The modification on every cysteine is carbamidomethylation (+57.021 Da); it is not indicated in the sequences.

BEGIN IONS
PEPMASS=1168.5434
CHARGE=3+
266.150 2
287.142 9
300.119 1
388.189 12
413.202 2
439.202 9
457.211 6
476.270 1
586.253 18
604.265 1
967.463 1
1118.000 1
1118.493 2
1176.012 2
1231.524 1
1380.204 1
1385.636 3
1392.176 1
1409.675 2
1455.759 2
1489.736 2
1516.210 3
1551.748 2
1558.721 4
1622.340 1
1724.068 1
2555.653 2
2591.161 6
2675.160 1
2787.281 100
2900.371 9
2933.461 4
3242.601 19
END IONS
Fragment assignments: y4 = 476.270, y21 2+ = 1118.000, y24 +LQD = 2591.161, y26 +PV = 2787.281, y27 +L = 2900.371, y29 2+ +SE = 1558.721, b2 +(ac)-MI = 287.142, b3 +T = 388.189, b5 +SE = 604.265, b26 2+ = 1385.636, b4-H2O = 457.211, b5-H2O = 586.253, y21 2+ isotope = 1118.493
Sequence: (ac)-MITSELPVLQDSTNETTAHSDAGSELEETEVK
Certainty: 90%
Formula: C145H235N37O61S
Calculated mass: 3502.6145 Da
Precursor mass error: -1.7 ppm
Backbone bonds with an ion: 8 of 31
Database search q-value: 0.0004
Protein: Cohesin subunit SA-1 (Stag1, Q9D3E6)
Species: Mus musculus
Observed mass: 3502.608 Da
Residues whose order the peaks leave open: M1-I2, S4-E5, P7-V8, L9-D11, S12-L26, T29-K32

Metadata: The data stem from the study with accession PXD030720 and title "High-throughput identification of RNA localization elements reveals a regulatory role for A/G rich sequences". Sample from Mus musculus. Recorded for this sample: material: RNA pull-down eluate from differentiated neuronal cell lysate; extract: desthiobiotinylated RNA affinity purification. The enzyme used for digestion was trypsin. Data acquired on Q Exactive HF. Note that fragments of known charge are reported as if singly charged.